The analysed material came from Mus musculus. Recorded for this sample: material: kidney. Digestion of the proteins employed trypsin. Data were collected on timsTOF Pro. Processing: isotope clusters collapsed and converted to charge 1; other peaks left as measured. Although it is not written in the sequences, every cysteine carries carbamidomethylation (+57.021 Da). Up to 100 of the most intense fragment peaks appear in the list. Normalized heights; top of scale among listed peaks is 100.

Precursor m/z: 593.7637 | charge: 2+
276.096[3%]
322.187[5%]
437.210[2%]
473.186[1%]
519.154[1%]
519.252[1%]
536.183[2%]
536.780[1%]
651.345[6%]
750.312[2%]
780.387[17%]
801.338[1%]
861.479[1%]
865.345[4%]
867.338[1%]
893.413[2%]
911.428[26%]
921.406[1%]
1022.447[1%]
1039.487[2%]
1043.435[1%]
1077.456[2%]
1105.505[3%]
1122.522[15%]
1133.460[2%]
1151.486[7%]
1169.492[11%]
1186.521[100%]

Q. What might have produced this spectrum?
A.
* M(ox)QMEK(hib)DFR (prob. 90%)

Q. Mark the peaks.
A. y2+ at 322.187 | y3+ at 437.210 | y4+ at 651.345 | y5+ at 780.387 | y6+ at 911.428 | y7+ at 1039.487 | b4+ at 536.183 | b5+ at 750.312 | b6+ at 865.345 | y6-H2O+ at 893.413 | b4-NH3+ at 519.154 | precursor+ at 1186.521

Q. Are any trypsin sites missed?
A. None.

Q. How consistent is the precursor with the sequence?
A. The calculated m/z is 593.7652, so the error is -2.5 ppm.

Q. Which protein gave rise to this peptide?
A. V-type proton ATPase subunit G 3 (Atp6v1g3, Q8BMC1), residues 49 to 56.